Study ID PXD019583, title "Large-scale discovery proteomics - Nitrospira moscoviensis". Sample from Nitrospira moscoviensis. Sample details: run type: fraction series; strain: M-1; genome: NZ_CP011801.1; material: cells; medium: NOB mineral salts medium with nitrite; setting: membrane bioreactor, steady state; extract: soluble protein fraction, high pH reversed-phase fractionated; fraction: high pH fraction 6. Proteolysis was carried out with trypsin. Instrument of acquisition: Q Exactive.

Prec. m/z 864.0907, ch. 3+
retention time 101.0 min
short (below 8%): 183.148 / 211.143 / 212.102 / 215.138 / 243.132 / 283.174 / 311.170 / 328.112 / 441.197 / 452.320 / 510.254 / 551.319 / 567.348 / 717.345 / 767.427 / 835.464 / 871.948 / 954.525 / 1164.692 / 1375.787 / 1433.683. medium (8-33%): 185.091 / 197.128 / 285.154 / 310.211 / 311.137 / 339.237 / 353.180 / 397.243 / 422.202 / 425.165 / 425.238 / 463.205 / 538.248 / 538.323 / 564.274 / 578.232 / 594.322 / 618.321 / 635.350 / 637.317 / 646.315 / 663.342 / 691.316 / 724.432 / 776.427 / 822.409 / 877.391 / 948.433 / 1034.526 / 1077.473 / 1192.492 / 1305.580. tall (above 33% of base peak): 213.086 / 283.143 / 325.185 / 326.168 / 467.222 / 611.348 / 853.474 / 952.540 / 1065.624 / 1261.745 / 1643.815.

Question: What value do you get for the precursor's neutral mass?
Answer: 2589.250 Da, found by subtracting 1.00728 from the m/z and multiplying the difference by 3.

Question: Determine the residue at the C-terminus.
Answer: Arginine, R.

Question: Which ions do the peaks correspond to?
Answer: y3 (463.205) | y4 (578.232) | y5 (691.316) | y6 (877.391) | y7 (948.433) | y8 (1077.473) | y9 (1192.492) | y10 (1305.580) | y11 (1433.683) | y11²⁺ (717.345) | y13 (1643.815) | y13²⁺ (822.409) | y14²⁺ (871.948) | y17²⁺ (1034.526) | b2 (311.137) | a2 (283.143) | int(LVP) (310.211) | int(PDL) (326.168) | int(DPD) (328.112) | int(PLK) (339.237) | int(PDPD) (425.165) | int(PDLV) (425.238) | int(DPDL) (441.197) | int(PLKL) (452.320) | int(PDPDL) (538.248) | int(PLKLD) (567.348) | int(PDPDLV) (637.317)

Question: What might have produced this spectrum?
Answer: YFPDPDLVPLKLDEAWIDQC[Carbamidomethyl]R
Certainty: 99%

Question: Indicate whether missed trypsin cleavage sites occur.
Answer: Missed after K11; count 1.

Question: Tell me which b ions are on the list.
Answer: b2.

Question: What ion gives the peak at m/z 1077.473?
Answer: m/z 1077.473 corresponds to y8, i.e. the last 8 residues (EAWIDQCR), charge 1+.